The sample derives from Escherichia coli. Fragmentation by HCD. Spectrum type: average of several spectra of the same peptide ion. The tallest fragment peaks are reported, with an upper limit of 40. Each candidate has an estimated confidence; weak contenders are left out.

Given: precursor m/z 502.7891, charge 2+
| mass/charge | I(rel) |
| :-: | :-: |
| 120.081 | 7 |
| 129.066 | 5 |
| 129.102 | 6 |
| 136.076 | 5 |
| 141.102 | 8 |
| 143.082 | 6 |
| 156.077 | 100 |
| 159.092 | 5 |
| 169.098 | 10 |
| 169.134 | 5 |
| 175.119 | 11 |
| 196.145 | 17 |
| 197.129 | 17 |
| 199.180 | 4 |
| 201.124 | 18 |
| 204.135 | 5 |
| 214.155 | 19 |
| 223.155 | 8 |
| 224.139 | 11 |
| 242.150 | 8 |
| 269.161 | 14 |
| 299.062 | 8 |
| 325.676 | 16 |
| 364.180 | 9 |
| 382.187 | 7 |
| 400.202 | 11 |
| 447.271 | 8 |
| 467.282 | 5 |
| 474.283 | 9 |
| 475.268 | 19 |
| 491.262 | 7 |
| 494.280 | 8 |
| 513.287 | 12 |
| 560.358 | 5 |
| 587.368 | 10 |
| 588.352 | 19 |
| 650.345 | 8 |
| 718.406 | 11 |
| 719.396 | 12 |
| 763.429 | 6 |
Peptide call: QLLHLMIH (99%)
Modifications: none | Molecular formula: C46H77N13O10S | Monoisotopic mass: 1003.5637 Da | Share of listed intensity explained: 63% | Bond coverage: 6 of 7 | Taxon: Escherichia coli | Stretches of unproven order: Q1-L2
Peak identities: 156.077 y_1; 475.268 b_4-NH3; 214.155 a_2; 588.352 b_5-NH3; 325.676 y_5++; 269.161 y_2; 719.396 b_6-NH3; 513.287 y_4; 224.139 b_2-H2O; 400.202 y_3; 718.406 b_6-H2O; 587.368 b_5-H2O; 474.283 b_4-H2O; 242.150 b_2; 650.345 y_5; 494.280 parent-NH3++; 382.187 y_3-H2O; 763.429 y_6